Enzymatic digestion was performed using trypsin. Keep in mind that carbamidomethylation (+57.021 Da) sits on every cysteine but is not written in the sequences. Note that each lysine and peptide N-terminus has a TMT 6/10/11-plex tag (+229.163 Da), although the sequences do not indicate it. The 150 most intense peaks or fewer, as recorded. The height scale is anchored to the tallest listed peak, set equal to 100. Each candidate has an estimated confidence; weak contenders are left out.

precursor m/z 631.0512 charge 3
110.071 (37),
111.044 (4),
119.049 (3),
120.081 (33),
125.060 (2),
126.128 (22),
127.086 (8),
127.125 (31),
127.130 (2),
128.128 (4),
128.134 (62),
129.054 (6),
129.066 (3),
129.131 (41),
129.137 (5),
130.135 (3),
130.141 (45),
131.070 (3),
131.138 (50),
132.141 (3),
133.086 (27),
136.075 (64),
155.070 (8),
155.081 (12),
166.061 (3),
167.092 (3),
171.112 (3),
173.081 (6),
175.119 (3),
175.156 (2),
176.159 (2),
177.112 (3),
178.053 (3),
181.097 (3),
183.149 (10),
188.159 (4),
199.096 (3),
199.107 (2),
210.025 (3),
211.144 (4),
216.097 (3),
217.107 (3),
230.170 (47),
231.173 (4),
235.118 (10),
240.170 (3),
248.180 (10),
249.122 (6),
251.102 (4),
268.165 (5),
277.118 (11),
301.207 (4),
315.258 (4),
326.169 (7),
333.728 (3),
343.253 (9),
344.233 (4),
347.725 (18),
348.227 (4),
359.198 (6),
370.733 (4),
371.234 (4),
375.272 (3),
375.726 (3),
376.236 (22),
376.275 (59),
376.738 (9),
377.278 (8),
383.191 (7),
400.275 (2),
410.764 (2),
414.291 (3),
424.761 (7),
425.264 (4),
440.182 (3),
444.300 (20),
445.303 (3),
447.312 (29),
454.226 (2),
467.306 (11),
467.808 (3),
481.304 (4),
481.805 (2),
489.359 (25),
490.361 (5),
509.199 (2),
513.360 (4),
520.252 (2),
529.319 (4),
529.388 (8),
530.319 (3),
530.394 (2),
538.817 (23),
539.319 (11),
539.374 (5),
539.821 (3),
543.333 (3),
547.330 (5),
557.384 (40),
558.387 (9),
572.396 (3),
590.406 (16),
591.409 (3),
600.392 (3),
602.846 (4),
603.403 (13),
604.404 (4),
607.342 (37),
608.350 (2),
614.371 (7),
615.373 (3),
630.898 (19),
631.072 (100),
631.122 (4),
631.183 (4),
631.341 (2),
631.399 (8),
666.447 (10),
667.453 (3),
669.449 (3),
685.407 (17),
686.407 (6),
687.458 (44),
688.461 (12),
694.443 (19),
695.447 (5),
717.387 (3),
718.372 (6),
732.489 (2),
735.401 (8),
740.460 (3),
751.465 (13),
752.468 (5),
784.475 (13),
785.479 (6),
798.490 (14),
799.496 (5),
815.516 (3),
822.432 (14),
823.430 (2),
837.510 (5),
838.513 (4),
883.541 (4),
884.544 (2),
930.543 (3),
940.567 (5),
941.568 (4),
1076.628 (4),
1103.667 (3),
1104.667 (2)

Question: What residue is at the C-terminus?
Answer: Lysine [K].

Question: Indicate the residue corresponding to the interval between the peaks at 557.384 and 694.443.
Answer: The residue mass of histidine (H) is 137.059, which matches the gap of 137.059.

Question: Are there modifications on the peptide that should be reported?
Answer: Negative.

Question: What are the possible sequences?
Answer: ITLHGPLDQPTLK
Confidence in the match: firm

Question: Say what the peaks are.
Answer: 376.275 (y1); 489.359 (y2); 590.406 (y3); 687.458 (y4); 344.233 (y4²⁺); 815.516 (y5); 930.543 (y6); 343.253 (b1); 444.300 (b2); 557.384 (b3); 694.443 (b4); 347.725 (b4²⁺); 751.465 (b5); 376.236 (b5²⁺); 424.761 (b6²⁺); 481.304 (b7²⁺); 1076.628 (b8); 538.817 (b8²⁺); 602.846 (b9²⁺); 572.396 (y3-H2O); 669.449 (y4-H2O); 798.490 (y5-NH3); 539.374 (b3-H2O); 315.258 (a1); 529.388 (a3); 666.447 (a4); 127.086 (internal GP-CO); 155.081 (internal GP); 171.112 (internal PT-CO); 181.097 (internal PT-H2O); 183.149 (internal PL-CO); 199.107 (internal PT); 211.144 (internal PL); 268.165 (internal GPL); 326.169 (internal PLD); 383.191 (internal GPLD); 454.226 (internal PLDQ); 110.071 (imm H); 230.170 (intact tag); 126.128 (reporter); 127.125 (reporter); 127.130 (reporter); 128.128 (reporter); 128.134 (reporter); 129.131 (reporter); 129.137 (reporter); 130.135 (reporter); 130.141 (reporter); 131.138 (reporter); 132.141 (reporter iso1); 231.173 (intact tag iso1); 348.227 (b4²⁺ iso1); 376.738 (b5²⁺ iso1); 377.278 (y1 iso1); 425.264 (b6²⁺ iso1); 445.303 (b2 iso1); 481.805 (b7²⁺ iso1); 490.361 (y2 iso1); 530.394 (a3 iso1); 539.319 (b8²⁺ iso1); 539.821 (b8²⁺ iso2); 558.387 (b3 iso1); 591.409 (y3 iso1); 667.453 (a4 iso1); 688.461 (y4 iso1); 695.447 (b4 iso1); 752.468 (b5 iso1); 799.496 (y5-NH3 iso1)

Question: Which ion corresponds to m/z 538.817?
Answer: m/z 538.817 corresponds to b8²⁺, i.e. the first 8 residues (ITLHGPLD), charge 2+.

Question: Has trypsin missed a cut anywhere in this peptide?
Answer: Zero missed sites.